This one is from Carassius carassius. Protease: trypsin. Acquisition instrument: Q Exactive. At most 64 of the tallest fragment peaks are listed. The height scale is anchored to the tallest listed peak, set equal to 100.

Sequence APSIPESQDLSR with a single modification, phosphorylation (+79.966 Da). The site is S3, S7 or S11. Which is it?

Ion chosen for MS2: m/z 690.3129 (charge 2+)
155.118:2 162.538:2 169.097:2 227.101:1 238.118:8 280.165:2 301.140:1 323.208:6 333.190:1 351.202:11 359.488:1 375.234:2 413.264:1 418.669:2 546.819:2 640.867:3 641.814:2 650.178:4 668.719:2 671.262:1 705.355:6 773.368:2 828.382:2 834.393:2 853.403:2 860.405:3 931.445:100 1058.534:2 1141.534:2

The peptide is APS[Phospho]IPESQDLSR; the site is S3. Agreement with y6 at 705.355, y7 at 834.393 and y8 at 931.445 is found for S3 but not for S7. Fits S3, not S11: y3 at 375.234, y6 at 705.355 and y8 at 931.445.

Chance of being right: 0.99
Explained peaks: 931.445 is y8, 351.202 is b4-H3PO4, 238.118 is b3-H3PO4, 705.355 is y6, 375.234 is y3, 834.393 is y7, 169.097 is b2, 227.101 is int. PE